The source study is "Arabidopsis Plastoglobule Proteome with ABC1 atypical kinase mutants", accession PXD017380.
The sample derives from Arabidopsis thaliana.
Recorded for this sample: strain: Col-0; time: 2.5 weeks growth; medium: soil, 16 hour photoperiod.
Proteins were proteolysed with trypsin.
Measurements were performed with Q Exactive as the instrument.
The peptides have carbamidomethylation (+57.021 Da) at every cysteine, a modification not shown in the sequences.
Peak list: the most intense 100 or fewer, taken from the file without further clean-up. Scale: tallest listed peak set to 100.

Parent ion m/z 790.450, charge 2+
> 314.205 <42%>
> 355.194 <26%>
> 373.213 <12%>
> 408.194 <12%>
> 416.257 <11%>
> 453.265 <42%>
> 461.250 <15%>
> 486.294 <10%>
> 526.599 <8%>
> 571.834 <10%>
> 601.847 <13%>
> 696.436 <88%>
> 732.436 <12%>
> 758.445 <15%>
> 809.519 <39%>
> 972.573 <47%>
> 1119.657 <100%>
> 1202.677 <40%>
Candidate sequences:
#1 SLLM(+15.99)FYLPLLEPK, 99%
Mods: oxidation on M4 | Intensity explained: 70% | Cleavages seen: 7 of 12 | Precursor neutral mass: 1578.885 Da
Assignments: 1119.657 y9; 696.436 y6; 972.573 y8; 314.205 b3; 809.519 y7; 355.194 y3-H2O; 461.250 b4; 373.213 y3; 486.294 y4